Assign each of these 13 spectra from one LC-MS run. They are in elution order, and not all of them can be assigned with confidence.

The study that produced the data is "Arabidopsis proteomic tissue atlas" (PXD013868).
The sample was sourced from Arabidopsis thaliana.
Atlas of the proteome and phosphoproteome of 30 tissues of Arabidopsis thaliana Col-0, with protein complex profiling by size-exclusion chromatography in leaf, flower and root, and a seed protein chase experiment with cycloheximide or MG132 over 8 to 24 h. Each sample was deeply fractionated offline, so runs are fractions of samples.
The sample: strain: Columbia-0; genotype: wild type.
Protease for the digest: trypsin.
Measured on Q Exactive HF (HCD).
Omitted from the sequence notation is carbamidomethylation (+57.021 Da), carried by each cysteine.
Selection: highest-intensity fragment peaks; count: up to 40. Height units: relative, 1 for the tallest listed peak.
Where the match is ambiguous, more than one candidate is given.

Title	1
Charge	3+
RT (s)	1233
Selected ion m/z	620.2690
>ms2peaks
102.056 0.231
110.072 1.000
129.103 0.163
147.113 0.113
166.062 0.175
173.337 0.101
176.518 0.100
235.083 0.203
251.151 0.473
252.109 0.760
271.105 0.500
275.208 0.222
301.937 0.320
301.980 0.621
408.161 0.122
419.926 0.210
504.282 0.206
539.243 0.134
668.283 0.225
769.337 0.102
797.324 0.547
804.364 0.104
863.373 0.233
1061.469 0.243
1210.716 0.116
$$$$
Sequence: LHGCAEEPTDDEGGDKK as its M+1 isotope - 0.99
Stretches of unproven order: L1-H2, G3-A5, P8-T9, D10-E12, G13-D15
Fragment matches: 102.056 [E immonium], 110.072 [H immonium], 129.103 [y1-H2O], 147.113 [y1], 251.151 [b2], 275.208 [y2], 504.282 [y5], 539.243 [b5], 668.283 [b6], 797.324 [b7], 863.373 [y8], 1061.469 [y10]

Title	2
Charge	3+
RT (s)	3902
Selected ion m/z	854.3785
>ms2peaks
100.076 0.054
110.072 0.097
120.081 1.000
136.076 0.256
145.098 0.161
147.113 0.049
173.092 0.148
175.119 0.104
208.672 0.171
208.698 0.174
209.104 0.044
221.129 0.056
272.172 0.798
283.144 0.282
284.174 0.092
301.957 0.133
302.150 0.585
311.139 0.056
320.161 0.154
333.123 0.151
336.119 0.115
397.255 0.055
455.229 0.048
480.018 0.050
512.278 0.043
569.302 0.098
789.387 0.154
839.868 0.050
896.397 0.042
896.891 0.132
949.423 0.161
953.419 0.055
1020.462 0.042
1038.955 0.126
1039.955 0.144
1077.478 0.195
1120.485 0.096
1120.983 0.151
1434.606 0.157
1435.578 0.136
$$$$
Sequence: ATFYGDINGGETQQGACGYGDLHK as its M+2 isotope - 0.70; or ATFYGDIN[+0.9840]GGETQQGACGYGDLHK as its M+1 isotope - 0.15; or ATFYGDINGGETQQ[+0.9840]GACGYGDLHK as its M+1 isotope - 0.05
Either deamidation, or the instrument picked a heavier isotope.
Fragment matches under the best match: 110.072 [H immonium], 120.081 [F immonium], 136.076 [Y immonium], 145.098 [a2], 147.113 [y1], 173.092 [b2], 283.144 [internal-FY-CO], 284.174 [y2], 302.150 [b3-H2O], 311.139 [internal-FY], 320.161 [b3], 336.119 [internal-YGD], 397.255 [y3], 512.278 [y4], 569.302 [y5], 789.387 [y7], 896.397 [y17²⁺], 896.891 [y17²⁺ M+1], 949.423 [y8], 1020.462 [y9], 1038.955 [y20²⁺], 1077.478 [y10], 1120.485 [y21²⁺], 1120.983 [y21²⁺ M+1]

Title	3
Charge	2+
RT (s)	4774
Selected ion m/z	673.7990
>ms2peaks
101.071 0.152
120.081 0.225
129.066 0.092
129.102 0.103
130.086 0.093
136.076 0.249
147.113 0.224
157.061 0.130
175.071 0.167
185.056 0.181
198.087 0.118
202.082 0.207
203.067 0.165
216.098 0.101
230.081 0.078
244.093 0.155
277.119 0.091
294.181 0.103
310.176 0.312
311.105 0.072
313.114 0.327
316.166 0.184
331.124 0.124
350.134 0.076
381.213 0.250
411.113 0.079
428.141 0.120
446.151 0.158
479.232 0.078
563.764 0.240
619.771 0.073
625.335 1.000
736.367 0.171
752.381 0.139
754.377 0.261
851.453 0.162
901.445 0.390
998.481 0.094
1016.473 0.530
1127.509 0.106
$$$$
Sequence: N[+0.9840]SQDFEPFAYK - 0.95
Mass error: +0.6 ppm
Stretches of unproven order: N1-S2, P7-F8
Fragment matches: 101.071 [Q immonium], 120.081 [F immonium], 129.102 [y1-H2O], 130.086 [y1-NH3], 136.076 [Y immonium], 147.113 [y1], 175.071 [a2], 185.056 [b2-H2O], 198.087 [internal-SQ-H2O], 203.067 [b2], 216.098 [internal-SQ], 244.093 [internal-QD], 277.119 [internal-FE], 310.176 [y2], 313.114 [b3-H2O], 316.166 [internal-PFA], 331.124 [b3], 381.213 [y3], 428.141 [b4-H2O], 446.151 [b4], 479.232 [internal-PFAY], 563.764 [y9-H2O²⁺], 625.335 [y5], 736.367 [y6-H2O], 754.377 [y6], 901.445 [y7], 1016.473 [y8], 1127.509 [y9-NH3]

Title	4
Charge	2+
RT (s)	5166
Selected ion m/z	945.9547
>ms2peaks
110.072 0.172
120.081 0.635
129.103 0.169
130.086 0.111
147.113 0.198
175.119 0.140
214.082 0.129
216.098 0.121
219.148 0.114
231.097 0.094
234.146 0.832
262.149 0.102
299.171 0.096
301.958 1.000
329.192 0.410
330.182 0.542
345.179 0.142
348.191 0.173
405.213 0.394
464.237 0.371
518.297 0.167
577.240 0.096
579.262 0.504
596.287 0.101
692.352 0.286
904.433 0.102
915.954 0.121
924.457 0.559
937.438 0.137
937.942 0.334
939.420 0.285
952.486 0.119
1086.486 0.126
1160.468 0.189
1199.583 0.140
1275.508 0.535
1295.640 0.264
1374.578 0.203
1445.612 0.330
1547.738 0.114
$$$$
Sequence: [+43.0058]-STLNHEDVFILDTESK - 0.80
Fragment matches: 110.072 [H immonium], 120.081 [F immonium], 129.103 [y1-H2O], 130.086 [y1-NH3], 147.113 [y1], 214.082 [b2-H2O], 231.097 [internal-TE], 234.146 [y2], 345.179 [b3], 464.237 [y4], 579.262 [y5], 596.287 [b5], 692.352 [y6], 937.438 [p-NH3²⁺], 939.420 [b8], 952.486 [y8], 1086.486 [b9], 1199.583 [b10], 1295.640 [y11]

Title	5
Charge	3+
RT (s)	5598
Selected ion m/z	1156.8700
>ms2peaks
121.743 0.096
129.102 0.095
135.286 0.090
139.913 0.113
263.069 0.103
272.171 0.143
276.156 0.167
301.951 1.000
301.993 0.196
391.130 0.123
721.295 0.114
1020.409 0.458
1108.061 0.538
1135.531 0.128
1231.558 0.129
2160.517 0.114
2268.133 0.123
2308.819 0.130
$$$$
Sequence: M[+15.9949]DQVQDFSHLGNIFSNPPYLKPSDTGGDDEK as its M+1 isotope - 0.55
Fragment matches: 129.102 [y1-H2O], 263.069 [b2], 276.156 [y2], 391.130 [b3], 721.295 [y7], 1020.409 [y10]

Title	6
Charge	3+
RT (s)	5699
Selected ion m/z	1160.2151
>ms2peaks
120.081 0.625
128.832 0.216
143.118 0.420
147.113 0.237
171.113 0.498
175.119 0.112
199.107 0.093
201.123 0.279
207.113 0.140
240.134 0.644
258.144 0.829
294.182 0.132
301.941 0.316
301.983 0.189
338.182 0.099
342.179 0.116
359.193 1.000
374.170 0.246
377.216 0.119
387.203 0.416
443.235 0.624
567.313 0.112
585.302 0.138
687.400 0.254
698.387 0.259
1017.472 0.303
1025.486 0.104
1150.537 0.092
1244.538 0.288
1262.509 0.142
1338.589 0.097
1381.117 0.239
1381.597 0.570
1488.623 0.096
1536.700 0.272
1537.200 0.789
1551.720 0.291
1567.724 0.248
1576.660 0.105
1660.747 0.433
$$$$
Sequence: GLSFPTISSVGSNAAVIHYSPEPEACAEMDPDK as its M+2 isotope - 0.90
Stretches of unproven order: G1-L2, P5-I7, S8-V10, G11-S20, P21-E22, P23-D30, P31-D32
Fragment matches: 120.081 [F immonium], 143.118 [a2], 147.113 [y1], 171.113 [b2], 199.107 [internal-PT], 201.123 [internal-LS], 240.134 [b3-H2O], 258.144 [b3], 359.193 [y3], 387.203 [b4-H2O], 585.302 [b6-H2O], 698.387 [b7-H2O], 1244.538 [y23²⁺], 1262.509 [y11], 1381.117 [y26²⁺], 1488.623 [y13], 1536.700 [y29²⁺], 1537.200 [y29²⁺ M+1]

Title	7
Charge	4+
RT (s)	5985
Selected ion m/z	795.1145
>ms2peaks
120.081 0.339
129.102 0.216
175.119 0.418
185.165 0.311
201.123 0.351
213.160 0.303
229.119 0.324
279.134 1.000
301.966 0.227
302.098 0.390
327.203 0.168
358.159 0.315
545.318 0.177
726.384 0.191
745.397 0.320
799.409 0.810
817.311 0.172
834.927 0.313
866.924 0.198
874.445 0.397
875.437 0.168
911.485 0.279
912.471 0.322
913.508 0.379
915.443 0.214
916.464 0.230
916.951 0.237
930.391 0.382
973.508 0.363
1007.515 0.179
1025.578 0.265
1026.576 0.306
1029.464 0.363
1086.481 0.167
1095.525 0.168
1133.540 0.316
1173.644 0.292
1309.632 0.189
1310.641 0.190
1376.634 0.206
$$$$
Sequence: DSENHFSLVGCTCAPAFQFEDFELAKR as its M+2 isotope - 0.90
Stretches of unproven order: D1-S7, C11-C13, P15-F19, E20-K26
Fragment matches: 120.081 [F immonium], 175.119 [y1], 799.409 [y13²⁺], 817.311 [b7], 834.927 [y14²⁺], 930.391 [b8], 1007.515 [y8], 1029.464 [b9], 1086.481 [b10]

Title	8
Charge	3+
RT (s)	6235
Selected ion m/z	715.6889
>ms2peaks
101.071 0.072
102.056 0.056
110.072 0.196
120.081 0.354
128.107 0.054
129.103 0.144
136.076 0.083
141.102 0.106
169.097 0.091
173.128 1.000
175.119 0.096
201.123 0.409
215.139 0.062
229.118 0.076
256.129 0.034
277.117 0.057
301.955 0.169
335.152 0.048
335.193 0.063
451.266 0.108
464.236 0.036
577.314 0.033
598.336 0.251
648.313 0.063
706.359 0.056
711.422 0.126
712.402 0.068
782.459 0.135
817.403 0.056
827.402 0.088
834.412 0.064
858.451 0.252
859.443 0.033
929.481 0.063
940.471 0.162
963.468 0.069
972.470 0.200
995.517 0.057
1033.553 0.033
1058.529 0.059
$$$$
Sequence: TVSALSHNEFEM[+15.9949]ALFYLR as its M+1 isotope - 0.90
Stretches of unproven order: T1-V2, S3-F10, E11-M12, Y16-L17
Fragment matches: 102.056 [E immonium], 110.072 [H immonium], 120.081 [F immonium], 136.076 [Y immonium], 173.128 [a2], 175.119 [y1], 201.123 [b2], 277.117 [internal-EF], 451.266 [y3], 598.336 [y4], 711.422 [y5], 782.459 [y6], 940.471 [y16-CH4SO²⁺], 963.468 [y16-H2O²⁺], 972.470 [y16²⁺], 1058.529 [y8]

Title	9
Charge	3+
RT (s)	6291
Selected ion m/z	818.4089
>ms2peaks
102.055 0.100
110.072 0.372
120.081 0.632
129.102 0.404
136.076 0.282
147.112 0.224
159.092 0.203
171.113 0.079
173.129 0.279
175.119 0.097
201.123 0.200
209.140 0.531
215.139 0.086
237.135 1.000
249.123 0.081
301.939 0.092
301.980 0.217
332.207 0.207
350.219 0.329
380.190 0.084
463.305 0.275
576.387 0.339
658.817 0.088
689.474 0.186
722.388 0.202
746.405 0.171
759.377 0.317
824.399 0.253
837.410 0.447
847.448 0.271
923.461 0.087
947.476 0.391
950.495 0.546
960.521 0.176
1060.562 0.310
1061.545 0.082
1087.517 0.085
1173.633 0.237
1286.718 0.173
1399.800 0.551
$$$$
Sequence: KHIGYCISELDSVLDSAEFLR as its M+1 isotope - 0.45; or KHIGYCLSELDSVLDSAEFLR as its M+1 isotope - 0.45
These differ only by I and L, which have the same mass.
Fragment matches under the best match: 102.055 [E immonium], 110.072 [H immonium], 120.081 [F immonium], 136.076 [Y immonium], 175.119 [y1], 380.190 [b6²⁺], 658.817 [b11²⁺], 722.388 [y6], 837.410 [y7], 847.448 [y15²⁺], 950.495 [y8]

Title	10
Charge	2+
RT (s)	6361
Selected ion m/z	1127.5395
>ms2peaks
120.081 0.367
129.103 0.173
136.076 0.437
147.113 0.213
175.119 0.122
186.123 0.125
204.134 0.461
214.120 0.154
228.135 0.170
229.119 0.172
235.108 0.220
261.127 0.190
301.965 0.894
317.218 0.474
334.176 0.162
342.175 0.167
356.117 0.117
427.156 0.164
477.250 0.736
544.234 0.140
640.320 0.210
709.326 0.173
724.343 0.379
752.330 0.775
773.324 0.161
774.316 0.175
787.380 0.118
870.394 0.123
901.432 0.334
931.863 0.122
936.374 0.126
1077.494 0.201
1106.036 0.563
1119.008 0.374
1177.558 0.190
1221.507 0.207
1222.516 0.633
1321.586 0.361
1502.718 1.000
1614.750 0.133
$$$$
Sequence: [+43.0058]-AVQSDAHPLDYLNFYCLGK - 0.80
Fragment matches: 120.081 [F immonium], 129.103 [y1-H2O], 136.076 [Y immonium], 147.113 [y1], 186.123 [a2], 204.134 [y2], 214.120 [b2], 228.135 [internal-VQ], 229.119 [internal-LD], 317.218 [y3], 342.175 [b3], 477.250 [y4], 544.234 [b5], 640.320 [y5], 752.330 [b7], 787.380 [y6], 901.432 [y7], 1077.494 [b10], 1119.008 [p-NH3²⁺], 1177.558 [y9], 1502.718 [y12], 1614.750 [b14]

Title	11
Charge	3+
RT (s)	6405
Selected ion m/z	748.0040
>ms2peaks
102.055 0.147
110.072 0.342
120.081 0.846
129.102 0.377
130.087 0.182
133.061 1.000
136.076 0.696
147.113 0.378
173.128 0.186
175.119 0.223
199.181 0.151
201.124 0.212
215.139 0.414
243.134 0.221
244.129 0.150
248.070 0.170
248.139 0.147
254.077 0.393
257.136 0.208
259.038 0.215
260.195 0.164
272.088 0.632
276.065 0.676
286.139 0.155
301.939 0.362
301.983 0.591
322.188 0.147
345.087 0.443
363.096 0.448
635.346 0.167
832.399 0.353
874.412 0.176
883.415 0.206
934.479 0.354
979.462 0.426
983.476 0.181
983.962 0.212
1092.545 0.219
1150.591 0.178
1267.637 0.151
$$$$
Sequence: DCSLEEACAIIFHADFASGK as its M+1 isotope - 0.90
Stretches of unproven order: D1-C2, E5-I10, H13-G19
Fragment matches: 102.055 [E immonium], 110.072 [H immonium], 120.081 [F immonium], 129.102 [y1-H2O], 130.087 [y1-NH3], 147.113 [y1], 248.070 [a2], 276.065 [b2], 345.087 [b3-H2O], 363.096 [b3], 832.399 [y8], 874.412 [y16-H2O²⁺], 883.415 [y16²⁺], 979.462 [y9], 983.476 [y18²⁺], 1092.545 [y10]

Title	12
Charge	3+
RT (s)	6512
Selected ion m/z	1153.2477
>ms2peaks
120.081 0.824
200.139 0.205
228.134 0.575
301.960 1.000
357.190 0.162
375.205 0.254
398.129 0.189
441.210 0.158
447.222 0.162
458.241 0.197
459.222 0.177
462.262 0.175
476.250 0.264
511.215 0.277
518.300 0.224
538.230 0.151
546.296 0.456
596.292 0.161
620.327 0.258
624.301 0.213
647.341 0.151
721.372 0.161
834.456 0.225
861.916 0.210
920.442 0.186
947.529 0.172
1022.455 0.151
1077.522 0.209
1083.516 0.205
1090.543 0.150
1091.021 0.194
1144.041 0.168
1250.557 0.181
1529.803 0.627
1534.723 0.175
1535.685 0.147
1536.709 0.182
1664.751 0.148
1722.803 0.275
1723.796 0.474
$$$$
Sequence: VFEGLPNYYPQTNVAFSPDEQIILTGTSVEK as its M+1 isotope - 0.85
Stretches of unproven order: V1-L5, P6-Y8, P10-S17, P18-I22, G26-T27, S28-K31
Fragment matches: 120.081 [F immonium], 441.210 [internal-PQTN], 447.222 [internal-FEGL], 462.262 [y4], 518.300 [a5], 538.230 [internal-PNYY], 546.296 [b5], 620.327 [y6], 721.372 [y7], 834.456 [y8], 920.442 [b8], 947.529 [y9], 1083.516 [b9], 1529.803 [y14]

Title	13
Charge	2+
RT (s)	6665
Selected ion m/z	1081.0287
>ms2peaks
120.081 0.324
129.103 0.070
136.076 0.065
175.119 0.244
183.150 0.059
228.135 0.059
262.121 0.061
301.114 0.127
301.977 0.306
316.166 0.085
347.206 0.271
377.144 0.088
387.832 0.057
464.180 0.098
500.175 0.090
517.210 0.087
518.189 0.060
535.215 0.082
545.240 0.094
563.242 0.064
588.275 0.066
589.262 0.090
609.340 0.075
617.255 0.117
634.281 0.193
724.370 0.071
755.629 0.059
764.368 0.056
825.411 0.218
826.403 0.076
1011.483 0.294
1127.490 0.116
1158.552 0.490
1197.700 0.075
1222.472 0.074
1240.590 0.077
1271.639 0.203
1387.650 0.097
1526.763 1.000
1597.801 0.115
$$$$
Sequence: VSFNDAPSAIFWTDYVATR as its M+1 isotope - 0.99
Stretches of unproven order: V1-D5, P7-A9, Y15-V16, A17-T18
Fragment matches: 120.081 [F immonium], 136.076 [Y immonium], 175.119 [y1], 262.121 [internal-FN], 301.114 [internal-NDA], 316.166 [b3-H2O], 347.206 [y3], 377.144 [internal-FND], 464.180 [internal-SFND], 545.240 [b5-H2O], 563.242 [b5], 609.340 [y5], 617.255 [b6-NH3], 634.281 [b6], 724.370 [y6], 825.411 [y7], 1011.483 [y8], 1158.552 [y9], 1271.639 [y10], 1526.763 [y13], 1597.801 [y14]